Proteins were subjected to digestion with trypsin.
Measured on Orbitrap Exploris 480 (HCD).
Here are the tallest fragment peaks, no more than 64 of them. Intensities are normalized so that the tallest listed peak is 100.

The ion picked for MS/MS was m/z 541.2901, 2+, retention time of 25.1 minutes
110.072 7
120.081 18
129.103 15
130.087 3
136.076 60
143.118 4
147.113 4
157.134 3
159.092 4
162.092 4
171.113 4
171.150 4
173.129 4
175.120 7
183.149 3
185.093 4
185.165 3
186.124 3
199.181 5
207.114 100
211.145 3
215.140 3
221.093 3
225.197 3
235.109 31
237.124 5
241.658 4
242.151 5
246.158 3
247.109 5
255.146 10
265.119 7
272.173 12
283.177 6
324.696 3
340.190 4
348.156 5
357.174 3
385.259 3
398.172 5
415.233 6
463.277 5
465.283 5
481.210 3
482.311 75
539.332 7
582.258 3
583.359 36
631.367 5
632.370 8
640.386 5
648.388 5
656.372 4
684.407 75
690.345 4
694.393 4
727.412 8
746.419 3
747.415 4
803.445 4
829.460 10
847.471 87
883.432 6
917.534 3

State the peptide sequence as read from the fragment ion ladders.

The precursor at m/z 541.2901 with charge 2+ has a neutral mass of 1080.566 Da.

The y series is read from the C-terminus and starts from water plus a proton (19.018):
y1 175.120: +156.102 = R
y2 272.173: +97.053 = P
y3 385.259: +113.086 = L/I
y4 482.311: +97.052 = P
y5 583.359: +101.048 = T
y6 684.407: +101.048 = T
y7 847.471: +163.064 = Y
Difference between MH+ and the last y ion: 234.10 = possibly A + Y, or F + S, or H + P (order not shown)

b series (read from the N-terminus; start 1.007, a proton):
b2 235.109: +234.102 = possibly A + Y, or F + S, or H + P (order not shown)
b3 398.172: +163.063 = Y

Reading, N- to C-terminus: <gap 234.102>YTTPLPR (unresolved stretches are given as masses). Leu and Ile weigh the same, so both are written L.

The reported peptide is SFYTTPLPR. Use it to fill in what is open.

234.102 Da is SF, whose residues add up to 234.100.
Its calculated mass is 1080.560 Da, and the precursor gives 1080.566.

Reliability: secure
Identified fragments: 175.12 -> y(1), 272.17 -> y(2), 385.26 -> y(3), 482.31 -> y(4), 241.66 -> y(4) 2+, 583.36 -> y(5), 684.41 -> y(6), 847.47 -> y(7), 235.11 -> b(2), 398.17 -> b(3), 255.15 -> y(2)-NH3, 465.28 -> y(4)-NH3, 283.18 -> y(5)-H2O 2+, 829.46 -> y(7)-H2O, 415.23 -> y(7)-H2O 2+, 481.21 -> b(4)-H2O, 582.26 -> b(5)-H2O, 207.11 -> a(2), 183.15 -> internal PL-CO, 211.15 -> internal PL, 237.12 -> internal YT-CO, 247.11 -> internal YT-H2O, 265.12 -> internal YT, 120.08 -> immonium F, 136.08 -> immonium Y